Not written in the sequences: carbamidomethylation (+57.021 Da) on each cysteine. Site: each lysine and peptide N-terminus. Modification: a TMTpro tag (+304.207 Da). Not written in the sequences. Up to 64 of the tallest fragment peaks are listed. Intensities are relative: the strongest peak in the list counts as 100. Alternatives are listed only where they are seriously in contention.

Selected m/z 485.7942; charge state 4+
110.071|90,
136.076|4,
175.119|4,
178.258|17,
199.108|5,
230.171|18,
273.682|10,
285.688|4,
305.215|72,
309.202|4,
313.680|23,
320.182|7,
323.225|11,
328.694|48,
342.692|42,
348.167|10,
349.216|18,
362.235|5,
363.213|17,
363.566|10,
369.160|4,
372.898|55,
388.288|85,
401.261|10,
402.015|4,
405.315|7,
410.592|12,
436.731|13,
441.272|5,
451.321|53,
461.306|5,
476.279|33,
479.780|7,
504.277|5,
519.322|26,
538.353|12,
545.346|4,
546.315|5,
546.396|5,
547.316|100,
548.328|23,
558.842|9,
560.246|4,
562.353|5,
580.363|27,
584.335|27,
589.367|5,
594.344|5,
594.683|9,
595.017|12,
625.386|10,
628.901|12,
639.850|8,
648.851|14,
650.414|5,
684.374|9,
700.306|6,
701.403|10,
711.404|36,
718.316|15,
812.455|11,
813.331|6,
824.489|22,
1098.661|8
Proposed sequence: GNAHKIMEK, almost certain, 99%
Monoisotopic mass: 1939.1495 Da
Precursor mass error: -0.9 ppm
Explained intensity: 55%
Bond coverage: 8 of 8
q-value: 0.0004
Residues whose order the peaks leave open: none
Marked peaks: 110.071: imm(H) | 305.215: whole tag | 342.692: b4^2+ | 349.216: y6^4+ | 362.235: b1 | 372.898: b5^3+ | 410.592: b6^3+ | 451.321: y1 | 476.279: b2 | 519.322: a3 | 546.396: internal KI | 547.316: b3 | 558.842: b5^2+ | 562.353: y2-H2O | 580.363: y2 | 628.901: y5^2+ | 684.374: b4 | 711.404: y3 | 824.489: y4 | 1098.661: b5-H2O

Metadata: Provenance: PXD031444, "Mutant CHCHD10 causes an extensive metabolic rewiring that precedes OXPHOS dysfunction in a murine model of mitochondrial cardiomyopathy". Taxonomy: Mus musculus. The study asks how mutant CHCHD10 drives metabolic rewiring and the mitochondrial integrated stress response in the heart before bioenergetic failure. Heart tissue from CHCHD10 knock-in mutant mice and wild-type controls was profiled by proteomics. Sample details: material: heart. Peptides were generated by digestion with trypsin. The spectra come from Orbitrap Fusion Lumos, and fragmentation was by HCD.